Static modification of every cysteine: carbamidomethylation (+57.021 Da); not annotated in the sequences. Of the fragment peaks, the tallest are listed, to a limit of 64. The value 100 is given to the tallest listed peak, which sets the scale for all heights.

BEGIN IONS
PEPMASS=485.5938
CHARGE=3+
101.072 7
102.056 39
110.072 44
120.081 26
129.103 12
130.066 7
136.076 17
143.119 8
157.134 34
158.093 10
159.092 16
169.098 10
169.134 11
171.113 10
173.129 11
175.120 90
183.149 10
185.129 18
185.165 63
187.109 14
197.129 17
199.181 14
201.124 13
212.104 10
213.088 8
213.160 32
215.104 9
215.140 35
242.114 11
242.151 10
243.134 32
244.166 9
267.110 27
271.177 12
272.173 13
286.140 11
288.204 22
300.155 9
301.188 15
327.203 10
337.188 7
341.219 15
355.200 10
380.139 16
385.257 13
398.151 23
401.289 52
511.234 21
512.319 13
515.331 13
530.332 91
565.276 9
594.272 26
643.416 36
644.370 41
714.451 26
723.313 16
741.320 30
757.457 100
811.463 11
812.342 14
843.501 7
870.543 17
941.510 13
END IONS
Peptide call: HEMLTEALEIIR, probability 99%
Theoretical neutral mass: 1453.7599 Da | Backbone bonds with an ion: 10 of 11 | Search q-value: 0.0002 | From protein: F420-dependent glucose-6-phosphate dehydrogenase (fgd2, A0ABY3YS27) | Neutral mass: 1453.760 Da
Explained peaks: 530.332 is y4, 175.120 is y1, 401.289 is y3, 110.072 is imm. H, 102.056 is imm. E, 643.416 is y5, 215.140 is int(LT), 157.134 is int(AL-CO), 243.134 is int(LE), 741.320 is b6, 267.110 is b2, 714.451 is y6, 594.272 is b5-H2O, 398.151 is b3, 288.204 is y2, 511.234 is b4, 185.129 is int(AL), 197.129 is int(LT-H2O), 380.139 is b3-H2O, 723.313 is b6-H2O, 512.319 is y4-H2O, 271.177 is y2-NH3, 158.093 is y1-NH3, 843.501 is y7

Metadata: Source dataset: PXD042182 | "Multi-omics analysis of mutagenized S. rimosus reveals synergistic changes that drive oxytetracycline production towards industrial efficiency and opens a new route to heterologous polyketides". Sample: Streptomyces rimosus subsp. rimosus. Protein digestion was performed with trypsin. Instrument: Q Exactive HF. Charge deconvolution was applied to those fragments whose charge was readable.